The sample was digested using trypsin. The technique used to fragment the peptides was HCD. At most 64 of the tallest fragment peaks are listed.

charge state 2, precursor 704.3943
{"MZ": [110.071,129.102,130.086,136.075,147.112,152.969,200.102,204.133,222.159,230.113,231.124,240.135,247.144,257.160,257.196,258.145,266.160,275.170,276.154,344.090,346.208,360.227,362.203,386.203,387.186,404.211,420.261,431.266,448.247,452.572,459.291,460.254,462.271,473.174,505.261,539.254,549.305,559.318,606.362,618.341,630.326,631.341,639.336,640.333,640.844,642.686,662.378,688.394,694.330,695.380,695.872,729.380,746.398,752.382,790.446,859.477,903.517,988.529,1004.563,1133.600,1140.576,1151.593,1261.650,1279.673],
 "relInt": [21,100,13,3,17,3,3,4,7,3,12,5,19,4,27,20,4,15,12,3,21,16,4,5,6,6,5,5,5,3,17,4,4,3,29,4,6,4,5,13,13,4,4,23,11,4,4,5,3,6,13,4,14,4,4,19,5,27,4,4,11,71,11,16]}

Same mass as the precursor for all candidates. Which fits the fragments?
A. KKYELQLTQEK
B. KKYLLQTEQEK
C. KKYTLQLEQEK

Answer: A, KKYELQLTQEK. How many b and y ions match? 18 for A, 10 for B and 10 for C.

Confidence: 0.99
Fragment ions:
129.102: y(1)-H2O
130.086: y(1)-NH3
136.075: imm(Y)
147.112: y(1)
230.113: int TQ
257.196: b(2)
258.145: y(2)-H2O
276.154: y(2)
386.203: y(3)-H2O
387.186: y(3)-NH3
404.211: y(3)
420.261: b(3)
505.261: y(4)
549.305: b(4)
618.341: y(5)
631.341: b(10)(2+)
640.333: y(10)(2+)
662.378: b(5)
695.380: precursor-H2O(2+)
695.872: precursor-NH3(2+)
729.380: y(6)-NH3
746.398: y(6)
790.446: b(6)
859.477: y(7)
903.517: b(7)
988.529: y(8)
1004.563: b(8)
1133.600: y(9)-H2O
1151.593: y(9)
1261.650: b(10)
1279.673: y(10)